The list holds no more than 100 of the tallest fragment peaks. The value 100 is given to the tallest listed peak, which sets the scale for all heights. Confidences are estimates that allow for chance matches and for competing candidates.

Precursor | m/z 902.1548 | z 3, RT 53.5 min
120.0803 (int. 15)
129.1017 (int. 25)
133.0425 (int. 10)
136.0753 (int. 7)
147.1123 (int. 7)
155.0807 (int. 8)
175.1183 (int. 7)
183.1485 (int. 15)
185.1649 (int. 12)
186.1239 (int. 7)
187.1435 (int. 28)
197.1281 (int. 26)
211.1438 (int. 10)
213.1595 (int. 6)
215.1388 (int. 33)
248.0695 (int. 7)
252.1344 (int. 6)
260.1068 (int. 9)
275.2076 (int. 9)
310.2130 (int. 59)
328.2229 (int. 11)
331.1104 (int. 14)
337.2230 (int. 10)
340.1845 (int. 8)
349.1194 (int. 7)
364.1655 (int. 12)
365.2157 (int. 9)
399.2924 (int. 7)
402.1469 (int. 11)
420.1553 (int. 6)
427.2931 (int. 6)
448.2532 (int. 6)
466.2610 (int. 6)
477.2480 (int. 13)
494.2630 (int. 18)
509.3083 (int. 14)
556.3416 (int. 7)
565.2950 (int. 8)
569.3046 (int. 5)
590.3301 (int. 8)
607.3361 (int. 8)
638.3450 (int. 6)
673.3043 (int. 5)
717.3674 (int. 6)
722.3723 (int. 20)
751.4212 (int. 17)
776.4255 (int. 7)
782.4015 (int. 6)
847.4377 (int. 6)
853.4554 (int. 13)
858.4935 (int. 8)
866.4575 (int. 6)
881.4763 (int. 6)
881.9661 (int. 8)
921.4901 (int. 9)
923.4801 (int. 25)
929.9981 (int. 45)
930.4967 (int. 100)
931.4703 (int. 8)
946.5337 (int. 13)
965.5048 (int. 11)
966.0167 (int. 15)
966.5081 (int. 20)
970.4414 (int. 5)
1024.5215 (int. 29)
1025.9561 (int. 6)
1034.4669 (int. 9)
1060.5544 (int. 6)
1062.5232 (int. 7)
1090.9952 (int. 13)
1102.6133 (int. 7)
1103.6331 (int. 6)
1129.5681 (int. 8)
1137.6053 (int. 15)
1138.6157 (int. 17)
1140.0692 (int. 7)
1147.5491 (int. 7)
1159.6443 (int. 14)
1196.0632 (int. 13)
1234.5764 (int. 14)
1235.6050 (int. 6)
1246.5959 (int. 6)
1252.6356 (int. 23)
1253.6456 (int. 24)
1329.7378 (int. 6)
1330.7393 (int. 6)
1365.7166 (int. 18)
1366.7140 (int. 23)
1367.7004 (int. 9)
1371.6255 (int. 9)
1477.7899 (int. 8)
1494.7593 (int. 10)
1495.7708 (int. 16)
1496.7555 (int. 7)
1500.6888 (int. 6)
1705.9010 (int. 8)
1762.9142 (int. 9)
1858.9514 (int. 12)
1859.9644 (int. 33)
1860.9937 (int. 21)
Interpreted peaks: immonium F = 120.0803; y1-H2O = 129.1017; immonium C(cam) = 133.0425; y1 = 147.1123; y3 = 364.1655; y4 = 477.2480; b5 = 556.3416; b11^2 = 565.2950; y5 = 590.3301; y7 = 776.4255; b9-NH3 = 881.4763; y9 = 946.5337; y11 = 1102.6133; b11 = 1129.5681; y12 = 1159.6443; y14 = 1329.7378; y14+i = 1330.7393
Shortlist:
1) VAK[+57.0215]VTPGSTC[+57.0215]AVFGLGGVGLSVIIGC[+57.0215]K [speculative, 35%]

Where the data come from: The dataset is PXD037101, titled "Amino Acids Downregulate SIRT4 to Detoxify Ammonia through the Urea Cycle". The sample was obtained from Mus musculus. The protease here was trypsin. The peptide ions were fragmented by HCD; the mass spectrometer was Orbitrap Fusion Lumos.